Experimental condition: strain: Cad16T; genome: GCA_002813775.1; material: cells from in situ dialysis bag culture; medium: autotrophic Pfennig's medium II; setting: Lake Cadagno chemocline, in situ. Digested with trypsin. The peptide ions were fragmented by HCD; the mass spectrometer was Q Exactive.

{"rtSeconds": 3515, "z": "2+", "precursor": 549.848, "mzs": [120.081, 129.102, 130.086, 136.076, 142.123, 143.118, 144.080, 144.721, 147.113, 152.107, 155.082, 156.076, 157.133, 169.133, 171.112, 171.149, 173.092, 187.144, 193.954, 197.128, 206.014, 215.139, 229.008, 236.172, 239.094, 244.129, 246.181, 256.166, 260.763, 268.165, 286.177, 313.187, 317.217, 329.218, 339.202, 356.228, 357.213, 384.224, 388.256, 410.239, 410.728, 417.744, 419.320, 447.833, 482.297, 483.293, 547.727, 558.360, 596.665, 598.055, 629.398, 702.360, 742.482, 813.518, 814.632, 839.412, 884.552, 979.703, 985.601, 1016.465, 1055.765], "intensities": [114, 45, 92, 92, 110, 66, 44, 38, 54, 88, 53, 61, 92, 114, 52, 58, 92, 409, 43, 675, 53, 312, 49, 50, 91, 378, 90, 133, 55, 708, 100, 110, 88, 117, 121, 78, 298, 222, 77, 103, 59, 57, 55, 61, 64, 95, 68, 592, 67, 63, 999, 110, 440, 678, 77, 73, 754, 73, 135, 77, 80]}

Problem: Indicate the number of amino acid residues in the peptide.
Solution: Length: 12 residues.

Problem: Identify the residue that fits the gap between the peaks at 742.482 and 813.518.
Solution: Measured gap 71.036 versus residue mass 71.037: a match to alanine (A).

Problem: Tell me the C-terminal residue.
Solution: Lysine, i.e. K.

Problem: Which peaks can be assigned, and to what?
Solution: 147.113 -> y1, 246.181 -> y2, 317.217 -> y3, 388.256 -> y4, 558.360 -> y6, 629.398 -> y7, 742.482 -> y8, 813.518 -> y9, 884.552 -> y10, 985.601 -> y11, 215.139 -> b2, 286.177 -> b3, 357.213 -> b4, 129.102 -> y1-H2O, 130.086 -> y1-NH3, 197.128 -> b2-H2O, 268.165 -> b3-H2O, 339.202 -> b4-H2O, 187.144 -> a2, 329.218 -> a4, 143.118 -> int(GL-CO), 155.082 -> int(TA-H2O), 171.112 -> int(GL), 173.092 -> int(TA), 244.129 -> int(TAA), 256.166 -> int(AAI), 313.187 -> int(AIAG)

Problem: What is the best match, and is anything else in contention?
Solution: {"LTAAIAGLAAVK": "very strong"}

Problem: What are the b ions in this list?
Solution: b2, b3 and b4.

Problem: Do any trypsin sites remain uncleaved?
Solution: No missed cleavages.

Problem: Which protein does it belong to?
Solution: Phasin domain-containing protein (THSYN_26530, A0A2K8UF25), residues 84 to 95.